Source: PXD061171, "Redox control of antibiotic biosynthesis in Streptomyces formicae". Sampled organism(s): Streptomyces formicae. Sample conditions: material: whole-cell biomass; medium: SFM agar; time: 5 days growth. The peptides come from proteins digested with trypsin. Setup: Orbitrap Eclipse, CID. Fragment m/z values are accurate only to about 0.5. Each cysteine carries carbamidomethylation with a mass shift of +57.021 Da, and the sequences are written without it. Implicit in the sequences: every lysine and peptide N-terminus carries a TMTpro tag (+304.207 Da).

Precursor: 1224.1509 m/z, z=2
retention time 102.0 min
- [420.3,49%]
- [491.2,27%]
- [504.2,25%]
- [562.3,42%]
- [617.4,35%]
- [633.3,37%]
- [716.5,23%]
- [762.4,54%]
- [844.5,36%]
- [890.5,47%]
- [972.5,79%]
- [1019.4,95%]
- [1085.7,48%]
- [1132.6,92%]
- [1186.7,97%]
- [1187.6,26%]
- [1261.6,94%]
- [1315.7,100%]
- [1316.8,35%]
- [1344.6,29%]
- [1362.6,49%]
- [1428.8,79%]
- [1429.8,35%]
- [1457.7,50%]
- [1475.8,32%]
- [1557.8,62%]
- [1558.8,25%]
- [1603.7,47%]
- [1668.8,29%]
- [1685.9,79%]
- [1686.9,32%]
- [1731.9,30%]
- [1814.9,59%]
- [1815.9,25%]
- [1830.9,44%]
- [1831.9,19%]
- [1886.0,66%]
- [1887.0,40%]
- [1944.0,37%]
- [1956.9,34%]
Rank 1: DAAAEQEIETLQQVITEVR
Match probability: 0.99
Mods: only the fixed ones
Elemental formula: C98[13C]7H176N26[15N]2O38
Theoretical neutral mass: 2446.2876 Da
Precursor mass error: -0.1 ppm
Share of listed intensity explained: 100%
Backbone bonds with an ion: 15 of 18
Precursor neutral mass: 2446.287 Da
Order taken from the database: T16-R19
Explained peaks:
- [420.3,49%] [b1]
- [491.2,27%] [b2]
- [504.2,25%] [y4]
- [562.3,42%] [b3]
- [617.4,35%] [y5]
- [633.3,37%] [b4]
- [716.5,23%] [y6]
- [762.4,54%] [b5]
- [844.5,36%] [y7]
- [890.5,47%] [b6]
- [972.5,79%] [y8]
- [1019.4,95%] [b7]
- [1085.7,48%] [y9]
- [1132.6,92%] [b8]
- [1186.7,97%] [y10]
- [1187.6,26%] [y10 isotope]
- [1261.6,94%] [b9]
- [1315.7,100%] [y11]
- [1316.8,35%] [y11 isotope]
- [1344.6,29%] [b10-H2O]
- [1362.6,49%] [b10]
- [1428.8,79%] [y12]
- [1429.8,35%] [y12 isotope]
- [1457.7,50%] [b11-H2O]
- [1475.8,32%] [b11]
- [1557.8,62%] [y13]
- [1558.8,25%] [y13 isotope]
- [1603.7,47%] [b12]
- [1668.8,29%] [y14-NH3]
- [1685.9,79%] [y14]
- [1686.9,32%] [y14 isotope]
- [1731.9,30%] [b13]
- [1814.9,59%] [y15]
- [1815.9,25%] [y15 isotope]
- [1830.9,44%] [b14]
- [1831.9,19%] [b14 isotope]
- [1886.0,66%] [y16]
- [1887.0,40%] [y16 isotope]
- [1944.0,37%] [b15]
- [1956.9,34%] [y17]